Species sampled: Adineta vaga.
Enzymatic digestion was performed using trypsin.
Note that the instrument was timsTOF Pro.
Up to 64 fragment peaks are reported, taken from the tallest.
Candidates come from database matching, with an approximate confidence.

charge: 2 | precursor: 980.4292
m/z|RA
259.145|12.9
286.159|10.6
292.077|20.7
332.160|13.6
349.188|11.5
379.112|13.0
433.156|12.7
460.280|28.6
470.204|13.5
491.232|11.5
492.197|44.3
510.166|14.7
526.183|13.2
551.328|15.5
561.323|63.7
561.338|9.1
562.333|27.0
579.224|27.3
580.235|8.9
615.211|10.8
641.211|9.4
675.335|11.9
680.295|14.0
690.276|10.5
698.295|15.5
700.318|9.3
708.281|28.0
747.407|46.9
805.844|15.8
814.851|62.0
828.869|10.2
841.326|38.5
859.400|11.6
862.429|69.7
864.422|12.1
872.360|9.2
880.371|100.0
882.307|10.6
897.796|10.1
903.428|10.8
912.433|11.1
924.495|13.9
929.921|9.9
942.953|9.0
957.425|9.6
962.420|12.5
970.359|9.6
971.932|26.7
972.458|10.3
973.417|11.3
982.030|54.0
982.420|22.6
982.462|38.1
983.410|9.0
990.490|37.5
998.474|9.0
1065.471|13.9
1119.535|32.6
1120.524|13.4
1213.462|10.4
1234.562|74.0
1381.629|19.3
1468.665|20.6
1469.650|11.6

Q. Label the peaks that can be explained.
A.
internal MC[Carbamidomethyl] 292.077
b3 332.160
internal MC[Carbamidomethyl]S 379.112
y4 460.280
b4 492.197
internal C[Carbamidomethyl]SFD 510.166
internal MC[Carbamidomethyl]SF 526.183
y5 561.323
b5 579.224
b6-H2O 708.281
y6 747.407
y13-H2O^2 805.844
y13^2 814.851
b7 841.326
y7 862.429
y14^2 880.371
b8 970.359
y8 990.490
y9 1119.535
b10 1213.462
y10 1234.562
y11 1381.629
y12 1468.665

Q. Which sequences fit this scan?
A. SIMC[Carbamidomethyl]SFDEQDWTELAK
Certainty: very strong

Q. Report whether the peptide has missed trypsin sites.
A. The peptide contains none.

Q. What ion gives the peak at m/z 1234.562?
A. m/z 1234.562 is assigned as y10, that is, the last 10 residues (DEQDWTELAK), charge 1+.

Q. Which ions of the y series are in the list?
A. y4, y5, y6, y7, y8, y9, y10, y11, y12, y13 and y14.

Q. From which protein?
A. Dihydropyrimidine dehydrogenase [NADP(+)] (B2ZF83), residues 649 to 664; it is shared, with other genes numbering 7.